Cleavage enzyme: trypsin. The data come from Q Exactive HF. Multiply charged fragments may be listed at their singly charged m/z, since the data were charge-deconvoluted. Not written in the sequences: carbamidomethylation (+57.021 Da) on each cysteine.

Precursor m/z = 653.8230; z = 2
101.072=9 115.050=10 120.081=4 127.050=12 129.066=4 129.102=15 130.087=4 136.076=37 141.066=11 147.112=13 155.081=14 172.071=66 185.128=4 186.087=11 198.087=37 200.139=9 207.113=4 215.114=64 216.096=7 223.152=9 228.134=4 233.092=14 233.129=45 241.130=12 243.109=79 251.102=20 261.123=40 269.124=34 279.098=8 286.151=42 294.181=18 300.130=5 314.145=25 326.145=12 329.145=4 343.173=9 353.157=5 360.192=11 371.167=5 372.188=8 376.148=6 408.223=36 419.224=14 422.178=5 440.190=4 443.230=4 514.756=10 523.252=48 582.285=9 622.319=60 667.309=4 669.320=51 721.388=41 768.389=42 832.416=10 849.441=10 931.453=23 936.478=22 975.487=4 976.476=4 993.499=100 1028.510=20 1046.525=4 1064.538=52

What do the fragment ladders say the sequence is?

Precursor m/z 653.8230, charge 2+, neutral mass 1305.631 Da.

In the y series, reading runs from the C-terminus and begins at water plus a proton (19.018):
y1 147.112: +128.094 = K
y2 294.181: +147.069 = F
y3 408.223: +114.042 = N
y4 523.252: +115.029 = D
y5 622.319: +99.067 = V
y6 721.388: +99.069 = V
y7 849.441: +128.053 = Q
y8 936.478: +87.037 = S
y9 993.499: +57.021 = G
y10 1064.538: +71.039 = A
Going from the last y ion to the whole peptide (MH+): 242.10 = a gap (could be N + Q, in either order)

Reading the b ions from the N-terminus, with a proton (1.007) as the start:
b(n) 115.050: +114.043 = maybe N, or G + G
b(n) 172.071: +57.021 = G
b(n) 243.109: +71.038 = A
b(n) 314.145: +71.036 = A
b(n) 371.167: +57.022 = G

From these steps alone: [114.043]GAAGSQVVDNFK.

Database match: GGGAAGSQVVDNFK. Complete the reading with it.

114.043 Da is GG, whose residues add up to 114.043.
Its calculated mass is 1305.631 Da, and the precursor gives 1305.631.

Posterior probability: 0.99
Ions assigned: {"y1": 147.112, "y2": 294.181, "y3": 408.223, "y4": 523.252, "y5": 622.319, "y6": 721.388, "y7": 849.441, "y8": 936.478, "y9": 993.499, "y10": 1064.538, "b2": 115.050, "b3": 172.071, "b4": 243.109, "b5": 314.145, "b6": 371.167, "y1-H2O": 129.102, "y1-NH3": 130.087, "y7-NH3": 832.416, "y9-H2O": 975.487, "y9-NH3": 976.476, "y10-H2O": 1046.525, "b6-H2O": 353.157, "b7-H2O": 440.190, "b9-H2O": 667.309, "a4": 215.114, "a5": 286.151, "a6": 343.173, "int. GA": 129.066, "int. GGA": 186.087, "int. SQ-H2O": 198.087, "int. QV-CO": 200.139, "int. SQ": 216.096, "int. QV": 228.134, "int. VDN": 329.145, "int. GSQV": 372.188, "Imm-Q": 101.072, "Imm-F": 120.081}